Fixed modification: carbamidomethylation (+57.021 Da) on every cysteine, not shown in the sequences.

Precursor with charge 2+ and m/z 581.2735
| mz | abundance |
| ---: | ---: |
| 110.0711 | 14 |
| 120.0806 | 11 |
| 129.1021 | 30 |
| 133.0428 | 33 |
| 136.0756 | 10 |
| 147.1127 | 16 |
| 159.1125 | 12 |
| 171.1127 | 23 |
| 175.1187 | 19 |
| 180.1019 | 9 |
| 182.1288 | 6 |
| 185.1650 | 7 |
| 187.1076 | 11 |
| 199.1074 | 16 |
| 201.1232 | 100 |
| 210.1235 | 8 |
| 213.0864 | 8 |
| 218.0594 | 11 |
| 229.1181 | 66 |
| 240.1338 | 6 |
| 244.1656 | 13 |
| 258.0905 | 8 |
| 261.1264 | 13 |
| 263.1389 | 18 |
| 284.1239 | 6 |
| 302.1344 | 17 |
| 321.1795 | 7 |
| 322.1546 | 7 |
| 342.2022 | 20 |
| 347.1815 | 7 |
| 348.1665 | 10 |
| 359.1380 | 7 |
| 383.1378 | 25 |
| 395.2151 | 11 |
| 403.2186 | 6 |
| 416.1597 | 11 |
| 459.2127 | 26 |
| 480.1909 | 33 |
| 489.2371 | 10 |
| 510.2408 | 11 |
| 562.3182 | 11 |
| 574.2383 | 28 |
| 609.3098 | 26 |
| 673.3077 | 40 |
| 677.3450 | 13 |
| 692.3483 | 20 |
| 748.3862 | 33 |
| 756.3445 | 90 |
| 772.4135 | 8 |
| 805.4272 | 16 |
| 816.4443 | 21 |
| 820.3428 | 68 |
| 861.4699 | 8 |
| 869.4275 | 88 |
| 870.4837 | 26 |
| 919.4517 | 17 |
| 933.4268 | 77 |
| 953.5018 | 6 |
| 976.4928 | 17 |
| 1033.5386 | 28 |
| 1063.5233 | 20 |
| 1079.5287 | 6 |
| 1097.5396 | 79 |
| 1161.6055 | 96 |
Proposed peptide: DIIM[Oxidation]VDHM[Oxidation]R
Assignment confidence: 0.99
PTMs: oxidation on M4 and oxidation on M8
Calculated mass: 1160.5318 Da
Precursor error: +0.5 ppm
Matched intensity: 46%
Backbone bonds with an ion: 7 of 8
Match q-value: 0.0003
Precursor neutral mass: 1160.532 Da
Identified fragments: 110.0711 imm H, 175.1187 y1, 201.1232 a2, 229.1181 b2, 322.1546 y2, 342.2022 b3, 395.2151 y3-CH4SO, 459.2127 y3, 489.2371 b4, 510.2408 y4-CH4SO, 574.2383 y4, 609.3098 y5-CH4SO, 673.3077 y5, 756.3445 y6-CH4SO, 820.3428 y6, 869.4275 y7-CH4SO, 933.4268 y7

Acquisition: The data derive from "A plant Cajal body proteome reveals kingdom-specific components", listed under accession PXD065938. This sample is of Nicotiana benthamiana origin. Conditions of this sample: material: leaf nuclear fractions and isolated Cajal bodies; extract: fluorescence-activated sorted nuclei and particles, crosslink reversed; method: label-free, Orbitrap Exploris 480, top20 HCD; pooled peak list. The proteins underwent trypsin digestion. Where isotope peaks gave a fragment's charge, it was converted to its singly charged m/z.